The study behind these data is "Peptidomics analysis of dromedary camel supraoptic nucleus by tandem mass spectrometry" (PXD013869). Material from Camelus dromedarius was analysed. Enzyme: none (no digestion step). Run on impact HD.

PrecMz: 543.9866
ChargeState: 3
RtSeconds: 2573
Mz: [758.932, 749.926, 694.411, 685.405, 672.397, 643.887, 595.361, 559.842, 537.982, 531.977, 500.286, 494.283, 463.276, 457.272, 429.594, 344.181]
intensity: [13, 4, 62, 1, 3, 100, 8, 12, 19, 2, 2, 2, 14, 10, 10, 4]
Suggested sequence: LETPAPQAPARRLLP - 0.90
Modified residues: none; Molecular formula: C73H124N22O20; Calculated monoisotopic mass: 1628.9362 Da; Error: +1.1 ppm; Share of listed intensity explained: 93%; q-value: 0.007; Protein match: ProSAAS (ProSAAS, A0A5N4C195); Residues: 248-262; Neutral mass: 1628.938 Da; Order not shown by the fragments: P6-P15
Fragment matches:
643.887	y12++
694.411	y13++
537.982	prec-H2O+++
463.276	y13+++
758.932	y14++
559.842	y10++
429.594	y12+++
595.361	y11++
344.181	b3
749.926	y14-H2O++
685.405	y13-H2O++